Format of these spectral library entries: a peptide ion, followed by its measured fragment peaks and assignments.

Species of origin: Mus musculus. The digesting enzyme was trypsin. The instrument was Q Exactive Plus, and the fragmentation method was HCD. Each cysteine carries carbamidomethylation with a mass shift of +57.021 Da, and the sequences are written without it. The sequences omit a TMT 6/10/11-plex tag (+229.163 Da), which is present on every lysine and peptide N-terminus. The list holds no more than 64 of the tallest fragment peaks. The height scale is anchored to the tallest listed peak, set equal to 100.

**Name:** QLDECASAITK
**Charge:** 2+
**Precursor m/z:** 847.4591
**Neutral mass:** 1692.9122
110.071 | 1
120.081 | 3
133.043 | 3 = imm(C(cam))
173.149 | 10
175.119 | 3
175.156 | 6
176.159 | 10
186.152 | 4
188.159 | 9
212.102 | 1
229.166 | 3
230.169 | 100 = tag ion
246.156 | 3
247.196 | 7
248.181 | 3
330.233 | 24 = a1
343.107 | 1
358.194 | 2
358.227 | 58 = b1
376.274 | 35 = y1
405.106 | 2 = int(DEC)
443.317 | 6 = a2
471.311 | 17 = b2
477.322 | 44 = y2
514.356 | 1
560.278 | 2
586.338 | 57 = b3
590.406 | 17 = y3
659.347 | 1
661.441 | 10 = y4
687.382 | 6 = a4
715.381 | 16 = b4
732.406 | 1
748.474 | 14 = y5
819.508 | 8 = y6
822.411 | 3
825.951 | 3
838.452 | 10 = p-18(2+)
838.950 | 16 = p-17(2+)
875.411 | 10 = b5
918.451 | 4 = a6
946.445 | 12 = b6
979.544 | 10 = y7
1005.484 | 4 = a7
1015.465 | 5 = b7-18
1033.475 | 14 = b7
1076.523 | 3 = a8
1077.511 | 1
1086.503 | 7 = b8-18
1090.562 | 2
1104.514 | 16 = b8
1108.586 | 15 = y8
1189.606 | 3 = a9
1205.612 | 1
1217.601 | 13 = b9
1223.609 | 7 = y9
1318.660 | 3
1336.683 | 10 = y10
1464.750 | 4
1519.760 | 1
1520.775 | 3
1535.782 | 9
1536.787 | 16
1537.790 | 17
Confidence: 99%

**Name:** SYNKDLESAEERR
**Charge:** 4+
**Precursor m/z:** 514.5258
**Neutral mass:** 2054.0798
101.071 | 8
102.055 | 22 = imm(E)
110.071 | 27
112.087 | 12 = imm(R-17)
115.087 | 7
120.081 | 57
133.061 | 6
136.075 | 34 = imm(Y)
158.092 | 10 = y1-17
166.113 | 47 = y2(2+)
173.149 | 7
175.119 | 68 = y1
176.159 | 6
188.159 | 8
201.123 | 6
230.170 | 100 = tag ion
230.634 | 47 = y3(2+)
231.112 | 7
244.157 | 6
248.180 | 12
262.636 | 11
263.191 | 10
271.150 | 31
304.161 | 7
317.202 | 9 = b1
328.662 | 7
331.219 | 9 = y2
358.228 | 25
374.190 | 30 = y6(2+)
376.275 | 66
381.244 | 9
443.234 | 7 = y3-17
452.262 | 7
472.271 | 27
476.287 | 14 = b4(2+)
480.265 | 13 = b2
487.307 | 22
490.793 | 6
495.252 | 26 = y8(2+)
505.318 | 57
510.024 | 8 = p-18(4+)
510.273 | 6 = p-17(4+)
533.799 | 98 = b5(2+)
541.288 | 17
555.313 | 10
572.277 | 10 = y4-17
590.342 | 12 = b6(2+)
594.308 | 7 = b3
602.370 | 10
627.651 | 6
628.317 | 6
632.989 | 8
633.325 | 20
633.660 | 35
652.385 | 25
654.861 | 19 = b7(2+)
656.318 | 23
663.351 | 9
698.378 | 8 = b8(2+)
730.346 | 13 = y6-17
784.375 | 16
798.423 | 7 = b10(2+)
871.927 | 6
911.473 | 6
Confidence: 99%

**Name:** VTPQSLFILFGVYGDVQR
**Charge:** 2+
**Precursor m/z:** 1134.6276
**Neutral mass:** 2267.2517
101.071 | 2 = imm(Q)
120.081 | 14 = imm(F)
136.075 | 10 = imm(Y)
158.092 | 7 = y1-17
159.091 | 5
173.149 | 2
175.118 | 29 = y1
176.159 | 3
188.159 | 5
226.118 | 11 = int(PQ)
228.133 | 3 = int(VQ)
230.169 | 100 = tag ion
248.180 | 3
261.159 | 3 = int(LF)
286.150 | 3 = y2-17
295.139 | 6 = int(PQS-18)
301.242 | 42 = a1
313.149 | 6 = int(PQS)
315.176 | 21
329.237 | 65 = b1
329.256 | 3
331.172 | 2
348.190 | 2 = int(SLF)
386.258 | 19
386.296 | 6
402.244 | 41 = y3
402.291 | 10 = a2
412.274 | 2 = b2-18
426.233 | 2 = int(PQSL)
430.284 | 49 = b2
574.293 | 6 = y5
579.551 | 10
627.399 | 3 = a4
655.395 | 6 = b4
737.354 | 2 = y6
742.427 | 10 = b5
743.850 | 2
780.941 | 2
855.513 | 9 = b6
893.446 | 9 = y8
1002.580 | 10 = b7
1003.579 | 12 = b7+i
1040.505 | 6 = y9
1041.513 | 8 = y9+i
1113.114 | 7
1115.659 | 8 = b8
1116.663 | 10 = b8+i
1126.133 | 10
1153.592 | 8 = y10
1154.598 | 9 = y10+i
1228.743 | 5 = b9
1229.745 | 6 = b9+i
1266.674 | 3 = y11
1267.681 | 7
1413.721 | 2
1414.753 | 10
1613.870 | 3 = y14
1614.863 | 7
1742.929 | 2
1838.956 | 7 = y16
1839.969 | 23
1941.017 | 9
2040.075 | 3
2112.119 | 3
Confidence: 99%

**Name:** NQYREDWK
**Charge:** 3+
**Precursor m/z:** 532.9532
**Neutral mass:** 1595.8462
102.055 | 6 = imm(E)
110.071 | 12
112.087 | 9 = imm(R-17)
115.086 | 12
116.070 | 8
120.080 | 10
136.075 | 52 = imm(Y)
158.092 | 10
159.091 | 21 = imm(W)
175.118 | 42
175.156 | 6
176.159 | 8
188.159 | 12
206.091 | 6
230.169 | 100 = tag ion
248.179 | 11
273.165 | 6 = y2-17(2+)
274.186 | 48
287.145 | 8
295.659 | 10
303.143 | 9
321.154 | 9
344.211 | 21 = b1
361.237 | 10
373.116 | 6
376.274 | 58 = y1
396.220 | 12 = b4(2+)
444.275 | 10 = a2
446.744 | 11
463.305 | 9
469.254 | 6
469.746 | 6
472.269 | 38 = b2
482.262 | 18
503.264 | 15
512.271 | 8
518.254 | 77 = b6(2+)
529.317 | 6
562.352 | 62 = y2
564.348 | 6
616.347 | 20
620.298 | 20
635.333 | 14 = b3
652.358 | 7
661.863 | 24
677.378 | 10 = y3
684.345 | 8
702.358 | 7
711.850 | 12
719.861 | 19
720.363 | 52
720.863 | 62
729.431 | 14
774.405 | 8 = b4-17
806.416 | 9 = y4
878.374 | 10
908.481 | 8
909.477 | 11
911.488 | 12
1018.473 | 9 = b6-17
1280.597 | 6
1282.596 | 10
1284.591 | 6
1286.610 | 7
Confidence: 99%